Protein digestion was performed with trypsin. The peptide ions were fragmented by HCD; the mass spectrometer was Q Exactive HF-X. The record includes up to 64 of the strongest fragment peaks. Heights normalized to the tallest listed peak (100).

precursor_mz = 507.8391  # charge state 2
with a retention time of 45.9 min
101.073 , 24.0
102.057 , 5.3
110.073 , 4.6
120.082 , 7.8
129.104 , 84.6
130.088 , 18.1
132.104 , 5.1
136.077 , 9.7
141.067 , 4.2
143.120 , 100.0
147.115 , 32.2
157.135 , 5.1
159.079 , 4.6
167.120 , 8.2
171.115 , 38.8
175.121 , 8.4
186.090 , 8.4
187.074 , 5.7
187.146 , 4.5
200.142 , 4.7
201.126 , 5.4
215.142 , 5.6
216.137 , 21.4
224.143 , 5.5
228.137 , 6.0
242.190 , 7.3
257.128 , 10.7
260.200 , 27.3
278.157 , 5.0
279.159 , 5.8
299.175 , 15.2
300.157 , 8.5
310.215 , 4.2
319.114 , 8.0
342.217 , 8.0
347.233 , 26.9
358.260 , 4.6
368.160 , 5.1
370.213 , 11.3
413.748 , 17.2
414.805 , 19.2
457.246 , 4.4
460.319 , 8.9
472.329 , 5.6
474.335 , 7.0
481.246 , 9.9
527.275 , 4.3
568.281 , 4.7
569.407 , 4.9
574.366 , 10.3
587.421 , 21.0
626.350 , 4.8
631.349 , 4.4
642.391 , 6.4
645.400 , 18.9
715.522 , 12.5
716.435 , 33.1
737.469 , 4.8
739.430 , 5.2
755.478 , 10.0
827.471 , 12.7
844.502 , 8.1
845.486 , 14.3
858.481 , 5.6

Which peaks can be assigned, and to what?
y(1)	147.115
y(2)	260.200
y(4)	474.335
y(5)	587.421
y(6)	715.522
y(6)^2	358.260
y(7)^2	414.805
b(2)	187.074
b(3)	300.157
b(6)	642.391
b(7)	755.478
y(1)-H2O	129.104
y(1)-NH3	130.088
y(2)-H2O	242.190
y(5)-H2O	569.407
b(7)-H2O	737.469
a(2)	159.079

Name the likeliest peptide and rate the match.
* ADLKITLIK	99%
Probable co-eluting peptide: GLQAANISKL [z=2] - y(1) 132.104, b(2) 171.115, b(3) 299.175, y(3) 347.233, b(4) 370.213, y(4) 460.319, y(5) 574.366, y(6) 645.400, y(7) 716.435, y(8) 844.502